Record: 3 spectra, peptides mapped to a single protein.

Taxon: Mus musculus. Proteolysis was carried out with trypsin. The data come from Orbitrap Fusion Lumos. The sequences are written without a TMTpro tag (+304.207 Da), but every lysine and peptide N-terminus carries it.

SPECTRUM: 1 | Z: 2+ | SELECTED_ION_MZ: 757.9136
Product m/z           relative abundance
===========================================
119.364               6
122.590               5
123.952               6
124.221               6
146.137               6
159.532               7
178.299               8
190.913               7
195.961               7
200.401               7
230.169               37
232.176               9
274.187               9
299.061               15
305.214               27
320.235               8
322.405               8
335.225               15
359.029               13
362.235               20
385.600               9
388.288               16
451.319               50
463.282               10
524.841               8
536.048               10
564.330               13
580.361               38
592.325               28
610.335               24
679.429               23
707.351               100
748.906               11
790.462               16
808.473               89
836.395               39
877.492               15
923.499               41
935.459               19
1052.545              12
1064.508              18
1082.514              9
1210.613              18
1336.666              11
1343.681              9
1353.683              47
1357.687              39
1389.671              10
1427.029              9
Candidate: GTEDEVEK, probability 0.99
Annotated peaks: 305.214 = intact tag, 362.235 = b1, 451.319 = y1, 463.282 = b2, 564.330 = a3, 580.361 = y2, 592.325 = b3, 679.429 = y3, 707.351 = b4, 748.906 = precursor-H2O 2+, 790.462 = y4-H2O, 808.473 = y4, 836.395 = b5, 923.499 = y5, 935.459 = b6, 1052.545 = y6, 1064.508 = b7

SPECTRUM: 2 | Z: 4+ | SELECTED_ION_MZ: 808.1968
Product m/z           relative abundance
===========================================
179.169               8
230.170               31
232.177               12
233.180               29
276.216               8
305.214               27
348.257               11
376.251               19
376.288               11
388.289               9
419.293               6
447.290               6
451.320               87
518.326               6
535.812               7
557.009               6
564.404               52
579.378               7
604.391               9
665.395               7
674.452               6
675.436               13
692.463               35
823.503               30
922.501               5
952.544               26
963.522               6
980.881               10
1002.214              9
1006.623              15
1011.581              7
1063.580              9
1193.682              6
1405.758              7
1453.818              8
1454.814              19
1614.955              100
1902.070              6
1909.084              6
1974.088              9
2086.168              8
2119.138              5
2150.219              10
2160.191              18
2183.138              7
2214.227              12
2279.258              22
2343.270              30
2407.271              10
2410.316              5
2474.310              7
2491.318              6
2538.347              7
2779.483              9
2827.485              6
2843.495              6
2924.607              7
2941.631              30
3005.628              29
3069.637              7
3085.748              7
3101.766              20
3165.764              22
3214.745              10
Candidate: AM(ox)KDEEKM(ox)ELQEMQLK, probability 0.99
Annotated peaks: 305.214 = intact tag, 348.257 = a1, 376.251 = b1, 451.320 = y1, 535.812 = b4 2+, 564.404 = y2, 674.452 = y3-H2O, 675.436 = y3-NH3, 692.463 = y3, 823.503 = y4, 952.544 = y5, 1006.623 = b4-CH4SO, 1063.580 = y6-NH3, 1193.682 = y7, 1902.070 = y10, 2086.168 = b10-CH4SO, 2214.227 = b11-CH4SO, 2343.270 = b12-CH4SO, 2407.271 = b12, 2474.310 = b13-CH4SO

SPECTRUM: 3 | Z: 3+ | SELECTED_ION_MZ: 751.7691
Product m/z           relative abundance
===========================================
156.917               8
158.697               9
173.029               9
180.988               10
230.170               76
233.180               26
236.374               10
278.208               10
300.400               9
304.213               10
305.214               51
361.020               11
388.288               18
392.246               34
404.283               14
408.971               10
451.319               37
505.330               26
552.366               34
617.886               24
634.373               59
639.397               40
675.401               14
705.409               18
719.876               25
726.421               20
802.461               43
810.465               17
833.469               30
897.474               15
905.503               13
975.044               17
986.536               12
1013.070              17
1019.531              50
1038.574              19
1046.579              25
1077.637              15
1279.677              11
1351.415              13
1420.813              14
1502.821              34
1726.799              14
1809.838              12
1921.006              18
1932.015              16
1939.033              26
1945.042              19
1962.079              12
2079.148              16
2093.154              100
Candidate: SLEAQADKYSTK, probability 0.99
Annotated peaks: 305.214 = intact tag, 392.246 = b1, 451.319 = y1, 505.330 = b2, 552.366 = y2, 617.886 = y5 2+, 634.373 = b3, 639.397 = y3, 675.401 = y6 2+, 705.409 = b4, 726.421 = b8 2+, 802.461 = y4, 810.465 = y9 2+, 833.469 = b5, 1019.531 = b7

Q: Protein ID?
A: Tropomyosin beta chain (Tpm2, P58774).

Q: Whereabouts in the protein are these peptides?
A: GTEDEVEK (52-59), AMKDEEKMELQEMQLK (134-149), SLEAQADKYSTK (206-217).

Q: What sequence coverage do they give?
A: The covered part amounts to 36 of 284 residues (13%).